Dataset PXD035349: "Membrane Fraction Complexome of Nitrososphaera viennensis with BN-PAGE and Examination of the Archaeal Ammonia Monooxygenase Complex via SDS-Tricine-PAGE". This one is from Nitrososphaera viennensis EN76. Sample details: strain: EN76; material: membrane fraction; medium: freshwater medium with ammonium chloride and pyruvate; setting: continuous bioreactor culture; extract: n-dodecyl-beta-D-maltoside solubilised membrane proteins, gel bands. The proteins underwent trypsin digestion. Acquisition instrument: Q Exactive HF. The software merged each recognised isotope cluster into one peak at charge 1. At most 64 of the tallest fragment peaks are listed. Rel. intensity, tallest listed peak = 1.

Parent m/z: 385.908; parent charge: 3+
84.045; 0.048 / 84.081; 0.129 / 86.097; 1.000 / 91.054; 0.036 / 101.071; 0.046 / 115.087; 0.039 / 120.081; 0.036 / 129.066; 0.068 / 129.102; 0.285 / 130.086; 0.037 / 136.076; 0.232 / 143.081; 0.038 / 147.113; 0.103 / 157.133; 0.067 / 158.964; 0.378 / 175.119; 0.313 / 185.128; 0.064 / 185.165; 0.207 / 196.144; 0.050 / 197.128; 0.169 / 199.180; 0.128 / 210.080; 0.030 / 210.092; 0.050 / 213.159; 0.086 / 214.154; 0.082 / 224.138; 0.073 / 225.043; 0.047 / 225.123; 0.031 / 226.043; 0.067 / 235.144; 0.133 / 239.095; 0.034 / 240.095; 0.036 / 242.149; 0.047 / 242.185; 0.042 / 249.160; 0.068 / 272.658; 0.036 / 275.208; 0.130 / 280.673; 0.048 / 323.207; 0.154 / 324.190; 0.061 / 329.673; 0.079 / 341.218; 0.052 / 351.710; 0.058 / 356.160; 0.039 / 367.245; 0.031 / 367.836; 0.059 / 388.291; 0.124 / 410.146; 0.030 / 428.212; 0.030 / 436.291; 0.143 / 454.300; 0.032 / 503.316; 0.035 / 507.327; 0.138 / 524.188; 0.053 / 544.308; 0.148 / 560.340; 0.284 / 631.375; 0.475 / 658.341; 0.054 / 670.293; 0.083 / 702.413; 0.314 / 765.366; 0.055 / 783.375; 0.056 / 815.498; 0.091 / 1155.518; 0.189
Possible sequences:
#1 QIVLAAGDIKK, 0.99
Molecular formula: C52H94N14O15 | Matched intensity: 63% | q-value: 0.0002 | Protein match: Cation diffusion facilitator family transporter (NVIE_012300, A0A060HIW8) | Protein positions: 402-412 | Order not shown by the fragments: Q1-I2
Fragment assignments: 84.045 (Imm-Q-NH3), 84.081 (Imm-K-NH3), 86.097 (Imm-L/I), 101.071 (a1+), 115.087 (int. AA-CO), 129.066 (int. AG), 129.102 (y1-H2O+), 130.086 (y1-NH3+), 143.081 (int. AA), 147.113 (y1+), 157.133 (int. LA-CO), 185.128 (int. LA), 185.165 (int. IV-CO), 213.159 (int. IV), 214.154 (a2+), 224.138 (b2-H2O+), 225.123 (b2-NH3+), 242.149 (b2+), 242.185 (int. IK), 275.208 (y2+), 280.673 (y5++), 323.207 (b3-H2O+), 324.190 (b3-NH3+), 341.218 (b3+), 351.710 (y7++), 388.291 (y3+), 436.291 (b4-H2O+), 454.300 (b4+), 503.316 (y4+), 507.327 (b5-H2O+), 560.340 (y5+), 631.375 (y6+), 702.413 (y7+), 815.498 (y8+)